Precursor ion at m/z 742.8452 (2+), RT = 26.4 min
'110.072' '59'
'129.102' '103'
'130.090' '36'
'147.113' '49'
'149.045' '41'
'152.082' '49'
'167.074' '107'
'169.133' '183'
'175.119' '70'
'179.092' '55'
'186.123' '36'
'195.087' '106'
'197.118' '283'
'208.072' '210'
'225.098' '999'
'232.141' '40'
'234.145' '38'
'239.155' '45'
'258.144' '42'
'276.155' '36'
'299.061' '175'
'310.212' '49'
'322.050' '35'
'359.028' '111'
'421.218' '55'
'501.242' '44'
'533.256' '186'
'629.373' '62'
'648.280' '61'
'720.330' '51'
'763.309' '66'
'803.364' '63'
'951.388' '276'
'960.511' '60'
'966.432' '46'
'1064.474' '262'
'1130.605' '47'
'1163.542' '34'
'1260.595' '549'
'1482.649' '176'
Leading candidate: SHPVISTDDGAEEK - 0.99
Modified residues: none
Error: -2.2 ppm
Intensity explained: 57%
Cleavages seen: 9 of 13
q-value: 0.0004
Protein match: Coatomer subunit beta' (LOC112275632, A0A2K1KZQ0)
Location: 910-923
Peak annotations: 110.072: Imm-H | 129.102: y1-H2O | 147.113: y1 | 225.098: b2 | 258.144: y2-H2O | 276.155: y2 | 310.212: internal PVI | 421.218: b4 | 533.256: y5 | 648.280: y6 | 763.309: y7 | 951.388: y9 | 1064.474: y10 | 1163.542: y11 | 1260.595: y12

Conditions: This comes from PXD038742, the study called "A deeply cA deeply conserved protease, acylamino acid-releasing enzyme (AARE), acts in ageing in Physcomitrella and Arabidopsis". Conditions of this sample: organism: Physcomitrella patens. Digestion of the proteins employed trypsin. Data were collected on Q Exactive.